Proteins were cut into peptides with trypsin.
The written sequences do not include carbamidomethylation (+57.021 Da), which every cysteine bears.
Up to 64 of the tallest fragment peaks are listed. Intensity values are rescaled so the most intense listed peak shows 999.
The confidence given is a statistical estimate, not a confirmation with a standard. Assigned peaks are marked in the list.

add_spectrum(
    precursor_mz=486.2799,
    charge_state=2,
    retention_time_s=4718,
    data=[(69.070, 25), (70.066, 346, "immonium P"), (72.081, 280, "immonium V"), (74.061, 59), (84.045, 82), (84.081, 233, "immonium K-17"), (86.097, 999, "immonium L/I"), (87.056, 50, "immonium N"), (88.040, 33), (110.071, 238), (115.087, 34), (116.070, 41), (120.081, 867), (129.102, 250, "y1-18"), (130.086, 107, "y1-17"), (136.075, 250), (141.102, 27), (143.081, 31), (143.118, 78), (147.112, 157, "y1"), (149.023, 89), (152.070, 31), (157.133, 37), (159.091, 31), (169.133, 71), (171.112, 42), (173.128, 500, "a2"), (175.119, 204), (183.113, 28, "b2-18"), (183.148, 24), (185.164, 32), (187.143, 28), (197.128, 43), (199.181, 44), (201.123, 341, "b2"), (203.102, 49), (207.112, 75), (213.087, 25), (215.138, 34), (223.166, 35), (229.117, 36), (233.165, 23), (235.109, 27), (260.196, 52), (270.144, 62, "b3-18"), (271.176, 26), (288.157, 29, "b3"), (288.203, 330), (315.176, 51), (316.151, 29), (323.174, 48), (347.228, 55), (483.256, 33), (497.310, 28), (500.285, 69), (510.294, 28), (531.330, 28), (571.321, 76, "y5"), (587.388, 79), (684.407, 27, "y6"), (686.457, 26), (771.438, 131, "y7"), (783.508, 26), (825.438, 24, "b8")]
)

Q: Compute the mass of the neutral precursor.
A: In daltons, 970.545, from (m/z − 1.00728) × 2.

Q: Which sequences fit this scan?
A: SISLPNNVK
Probability correct: 95%
Alternative assignments: -

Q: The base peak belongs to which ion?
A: m/z: 86.097 | Ion: immonium L/I | Description: the immonium ion of leucine or isoleucine

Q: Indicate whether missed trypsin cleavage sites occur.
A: No.